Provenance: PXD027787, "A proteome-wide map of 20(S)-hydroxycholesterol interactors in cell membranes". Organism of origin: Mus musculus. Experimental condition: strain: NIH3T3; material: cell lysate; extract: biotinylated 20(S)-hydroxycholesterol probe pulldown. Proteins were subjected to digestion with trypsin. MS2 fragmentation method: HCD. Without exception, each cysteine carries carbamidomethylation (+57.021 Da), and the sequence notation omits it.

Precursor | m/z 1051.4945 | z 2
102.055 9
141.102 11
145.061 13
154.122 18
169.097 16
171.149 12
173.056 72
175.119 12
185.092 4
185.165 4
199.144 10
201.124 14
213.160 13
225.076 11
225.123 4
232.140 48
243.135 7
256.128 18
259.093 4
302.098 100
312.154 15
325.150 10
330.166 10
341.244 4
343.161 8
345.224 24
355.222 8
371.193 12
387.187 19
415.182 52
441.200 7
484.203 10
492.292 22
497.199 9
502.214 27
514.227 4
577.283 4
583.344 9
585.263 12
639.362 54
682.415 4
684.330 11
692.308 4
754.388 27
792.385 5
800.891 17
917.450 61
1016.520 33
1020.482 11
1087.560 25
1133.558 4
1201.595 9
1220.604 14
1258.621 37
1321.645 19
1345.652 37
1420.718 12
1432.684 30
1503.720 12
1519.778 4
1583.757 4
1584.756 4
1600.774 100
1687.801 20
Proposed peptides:
  [+43.0058]-EELSPASSGNAVYDFFIGR - 0.90
Modified residues: carbamylation on the N-terminus | Calculated monoisotopic mass: 2100.9752 Da | Precursor mass error: -0.4 ppm | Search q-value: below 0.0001 | Measured neutral mass: 2100.974 Da | Residues the ladder does not order: none
Peak annotations:
175.119,y1
232.140,y2
345.224,y3
492.292,y4
639.362,y5
754.388,y6
917.450,y7
1016.520,y8
1087.560,y9
1201.595,y10
1258.621,y11
1345.652,y12
1432.684,y13
1503.720,y14
1600.774,y15
800.891,y15++
1687.801,y16
173.056,b1
302.098,b2
415.182,b3
502.214,b4
1583.757,y15-NH3
792.385,y15-NH3++
484.203,b4-H2O
145.061,a1
387.187,a3
141.102,internal PA-CO
169.097,internal PA
185.092,internal SP
201.124,internal LS
225.123,internal EL-H2O
243.135,internal EL
256.128,internal SPA
312.154,internal ELS-H2O
330.166,internal ELS
343.161,internal SPAS
514.227,internal PASSGN
102.055,imm(E)
1584.756,y15-NH3 13C